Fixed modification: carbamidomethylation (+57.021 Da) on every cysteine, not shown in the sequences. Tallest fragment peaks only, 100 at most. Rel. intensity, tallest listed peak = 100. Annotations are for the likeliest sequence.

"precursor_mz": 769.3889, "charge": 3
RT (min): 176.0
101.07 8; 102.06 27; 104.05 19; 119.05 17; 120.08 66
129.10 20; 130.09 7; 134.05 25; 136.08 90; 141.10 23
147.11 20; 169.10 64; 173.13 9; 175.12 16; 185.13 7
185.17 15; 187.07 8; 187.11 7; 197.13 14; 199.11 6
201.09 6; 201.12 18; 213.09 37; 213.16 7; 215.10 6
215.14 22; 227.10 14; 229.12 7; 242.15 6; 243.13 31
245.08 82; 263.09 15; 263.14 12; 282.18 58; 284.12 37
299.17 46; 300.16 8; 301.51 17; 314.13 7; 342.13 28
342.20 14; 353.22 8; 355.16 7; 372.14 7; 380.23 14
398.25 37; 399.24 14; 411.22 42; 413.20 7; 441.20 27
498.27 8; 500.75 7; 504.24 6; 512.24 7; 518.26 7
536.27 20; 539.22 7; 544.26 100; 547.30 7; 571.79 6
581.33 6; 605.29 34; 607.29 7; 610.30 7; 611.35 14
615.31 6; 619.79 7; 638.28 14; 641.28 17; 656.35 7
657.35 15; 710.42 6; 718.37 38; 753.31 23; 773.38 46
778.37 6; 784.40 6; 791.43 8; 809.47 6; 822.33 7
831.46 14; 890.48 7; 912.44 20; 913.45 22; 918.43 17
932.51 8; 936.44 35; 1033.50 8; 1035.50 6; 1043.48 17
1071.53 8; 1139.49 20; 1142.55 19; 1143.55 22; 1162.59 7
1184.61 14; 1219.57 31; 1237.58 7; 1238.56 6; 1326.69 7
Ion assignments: 134.05: y1 +D, 263.09: y2 +E, 544.26: y5 +PAL, 657.35: y6 +L, 299.17: b3 +QGL, 398.25: b4 +V, 773.38: b7 +PDY, 936.44: b8 +Y, 1035.50: b9 +V, 1237.58: b11 +DS, 245.08: y2-H2O, 380.23: b4-H2O, 918.43: b8-H2O, 1219.57: b11-H2O, 101.07: a1, 282.18: LPA internal, 300.16: IAD internal, 342.20: DLL internal, 411.22: PALE internal, 539.22: PDYY internal, 638.28: PDYYV internal, 753.31: PDYYVD internal, 102.06: imm(E), 136.08: imm(Y)
Possible identities:
* QGLVPDYYVDSIADLLPALED - 0.99
Modifications: none
Elemental formula: C105H160N22O36
Calculated monoisotopic mass: 2305.1366 Da
Precursor mass error: +3.6 ppm
Bonds covered: 10 of 20
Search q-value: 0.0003
Protein: Glycerol-3-phosphate phosphatase (PGP, Q5F4B1)
Protein positions: 292-312
Organism: Gallus gallus

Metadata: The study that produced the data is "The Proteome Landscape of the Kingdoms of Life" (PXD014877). Recorded for this sample: organism: Gallus gallus; fraction: high-pH fraction 7. Protease used: trypsin. Spectra were acquired by HCD fragmentation; the instrument was Q Exactive.